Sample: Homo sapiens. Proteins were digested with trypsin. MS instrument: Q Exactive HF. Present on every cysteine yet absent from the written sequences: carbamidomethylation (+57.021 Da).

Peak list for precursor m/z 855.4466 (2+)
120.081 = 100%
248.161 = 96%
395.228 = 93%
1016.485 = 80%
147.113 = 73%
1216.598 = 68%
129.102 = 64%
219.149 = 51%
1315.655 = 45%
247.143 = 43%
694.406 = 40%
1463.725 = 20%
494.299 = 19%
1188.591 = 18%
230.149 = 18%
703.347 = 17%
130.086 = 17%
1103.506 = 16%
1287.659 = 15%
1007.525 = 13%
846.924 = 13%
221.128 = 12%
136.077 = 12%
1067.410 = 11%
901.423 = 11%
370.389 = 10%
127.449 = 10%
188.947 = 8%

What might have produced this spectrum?
VFEGNRPTN(+0.98)SIVFTK [near certain]

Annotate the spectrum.
120.081: immonium F, 129.102: y(1)-18, 130.086: y(1)-17, 147.113: y(1), 219.149: a(2), 230.149: y(2)-18, 247.143: b(2), 248.161: y(2), 395.228: y(3), 494.299: y(4), 694.406: y(6), 703.347: b(6), 846.924: precursor-17^2, 1007.525: y(9), 1016.485: b(9), 1103.506: b(10), 1188.591: a(11), 1216.598: b(11), 1287.659: a(12), 1315.655: b(12), 1463.725: y(13)

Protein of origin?
Glucose-6-phosphate isomerase (GPI, P06744), residues 467 to 481.

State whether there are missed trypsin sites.
No missed cleavages.

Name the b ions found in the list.
b2, b6, b9, b10, b11 and b12.

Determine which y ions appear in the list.
y1, y2, y3, y4, y6, y9 and y13.